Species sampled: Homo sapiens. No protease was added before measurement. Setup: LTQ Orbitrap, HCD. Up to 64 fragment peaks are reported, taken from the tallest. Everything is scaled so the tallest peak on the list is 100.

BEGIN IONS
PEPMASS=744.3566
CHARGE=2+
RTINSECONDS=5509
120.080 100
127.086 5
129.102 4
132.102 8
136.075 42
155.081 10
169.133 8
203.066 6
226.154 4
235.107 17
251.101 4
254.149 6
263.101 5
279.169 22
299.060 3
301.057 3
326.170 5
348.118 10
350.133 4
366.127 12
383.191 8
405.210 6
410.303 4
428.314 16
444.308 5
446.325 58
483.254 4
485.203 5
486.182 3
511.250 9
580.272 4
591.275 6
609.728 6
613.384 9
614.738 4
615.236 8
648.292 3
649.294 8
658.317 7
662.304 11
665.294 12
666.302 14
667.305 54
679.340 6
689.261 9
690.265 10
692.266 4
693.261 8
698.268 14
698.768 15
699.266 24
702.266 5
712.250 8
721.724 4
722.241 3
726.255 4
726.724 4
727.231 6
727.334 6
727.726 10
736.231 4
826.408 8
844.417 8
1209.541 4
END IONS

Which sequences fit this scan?
GPVEGAFSVYSDFL [confident, 99%]

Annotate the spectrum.
m/z 120.080: imm F
m/z 127.086: a2
m/z 132.102: y1
m/z 136.075: imm Y
m/z 155.081: b2
m/z 226.154: a3
m/z 254.149: b3
m/z 279.169: y2
m/z 326.170: int(PVE)
m/z 348.118: int(YSD-H2O)
m/z 350.133: int(SDF)
m/z 366.127: int(YSD)
m/z 383.191: b4
m/z 405.210: int(AFSV)
m/z 483.254: a6
m/z 511.250: b6
m/z 658.317: b7
m/z 727.334: b8-H2O
m/z 826.408: b9-H2O
m/z 844.417: b9
m/z 1209.541: b12

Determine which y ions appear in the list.
y1 and y2.

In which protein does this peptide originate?
Cathepsin B (CTSB, P07858), residues 247 to 260.